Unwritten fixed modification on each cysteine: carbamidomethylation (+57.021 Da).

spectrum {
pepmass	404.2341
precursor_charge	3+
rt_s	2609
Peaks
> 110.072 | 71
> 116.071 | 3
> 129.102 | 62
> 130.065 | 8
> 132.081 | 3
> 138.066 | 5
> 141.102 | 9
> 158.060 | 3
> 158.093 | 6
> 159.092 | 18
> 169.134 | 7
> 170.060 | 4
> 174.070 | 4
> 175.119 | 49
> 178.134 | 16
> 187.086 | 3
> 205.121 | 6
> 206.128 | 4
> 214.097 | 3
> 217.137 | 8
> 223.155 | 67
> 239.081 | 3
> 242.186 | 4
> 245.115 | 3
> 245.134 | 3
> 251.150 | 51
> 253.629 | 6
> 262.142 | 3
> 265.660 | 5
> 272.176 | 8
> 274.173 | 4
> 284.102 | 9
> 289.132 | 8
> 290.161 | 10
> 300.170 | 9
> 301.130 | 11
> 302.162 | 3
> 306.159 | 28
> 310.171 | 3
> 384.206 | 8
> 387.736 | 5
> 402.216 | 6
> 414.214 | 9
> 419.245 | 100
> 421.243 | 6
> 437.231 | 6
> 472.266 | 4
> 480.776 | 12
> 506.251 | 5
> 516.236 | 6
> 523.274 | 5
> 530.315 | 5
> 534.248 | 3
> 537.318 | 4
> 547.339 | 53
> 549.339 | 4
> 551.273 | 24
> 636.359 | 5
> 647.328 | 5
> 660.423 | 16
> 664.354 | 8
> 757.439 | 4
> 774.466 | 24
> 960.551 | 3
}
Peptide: HIWNLKLMR [0.99]
Modified residues: none; Elemental formula: C56H91N17O11S; Mass error: +0.0 ppm; Cleavages seen: 8 of 8; Observed mass: 1209.680 Da; Residues the ladder does not order: none
Matched peaks:
imm. H 110.072
y1-NH3 158.093
imm. W 159.092
y1 175.119
int. LM-CO 217.137
a2 223.155
int. LK 242.186
int. LM 245.134
b2 251.150
y4-NH3++ 265.660
int. IW-CO 272.176
y4++ 274.173
y2-NH3 289.132
int. IW 300.170
int. WN 301.130
y2 306.159
y6++ 387.736
y3-NH3 402.216
int. IWN 414.214
y3 419.245
b3 437.231
y7-NH3++ 472.266
y7++ 480.776
a4 523.274
y4-NH3 530.315
b4-NH3 534.248
y8++ 537.318
y4 547.339
b4 551.273
a5 636.359
b5-NH3 647.328
y5 660.423
b5 664.354
y6-NH3 757.439
y6 774.466
y7 960.551

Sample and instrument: Sample organism: Homo sapiens. The protease used was trypsin. Fragmentation mode: HCD.